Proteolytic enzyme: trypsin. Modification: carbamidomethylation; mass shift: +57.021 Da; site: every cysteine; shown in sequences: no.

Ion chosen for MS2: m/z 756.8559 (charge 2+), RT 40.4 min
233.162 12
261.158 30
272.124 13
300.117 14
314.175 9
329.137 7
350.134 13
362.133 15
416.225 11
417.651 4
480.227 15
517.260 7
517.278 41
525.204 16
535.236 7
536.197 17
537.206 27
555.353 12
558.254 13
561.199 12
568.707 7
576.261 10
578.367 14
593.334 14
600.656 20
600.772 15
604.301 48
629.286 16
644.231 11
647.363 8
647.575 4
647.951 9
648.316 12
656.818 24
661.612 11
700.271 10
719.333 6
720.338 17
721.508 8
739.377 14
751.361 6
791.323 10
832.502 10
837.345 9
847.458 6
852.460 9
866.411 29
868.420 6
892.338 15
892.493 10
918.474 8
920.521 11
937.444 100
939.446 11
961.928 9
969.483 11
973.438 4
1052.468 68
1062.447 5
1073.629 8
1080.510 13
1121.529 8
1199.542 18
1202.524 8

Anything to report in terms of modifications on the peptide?
No, none.

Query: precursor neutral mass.
That works out to 1511.697 Da: (m/z − 1.00728) × 2.

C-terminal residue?
Lysine, symbol K.

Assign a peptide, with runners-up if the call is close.
1. EAIFDAFDSPSWK (confidence 0.99)

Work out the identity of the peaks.
272.124 -> int. SPS, 300.117 -> int. DSP, 314.175 -> b3, 350.134 -> int. FDS, 517.278 -> y4, 558.254 -> b5-H2O, 576.261 -> b5, 604.301 -> y5, 629.286 -> b6-H2O, 656.818 -> y11^2+, 719.333 -> y6, 866.411 -> y7, 937.444 -> y8, 1052.468 -> y9, 1199.542 -> y10

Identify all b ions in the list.
b3 and b5.

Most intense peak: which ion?
That's y8 at m/z 937.444, in other words the last 8 residues (AFDSPSWK), charge 1+.

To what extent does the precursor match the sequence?
The deviation from the calculated m/z of 756.8539 is +2.6 ppm.

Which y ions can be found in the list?
y4, y5, y6, y7, y8, y9, y10 and y11.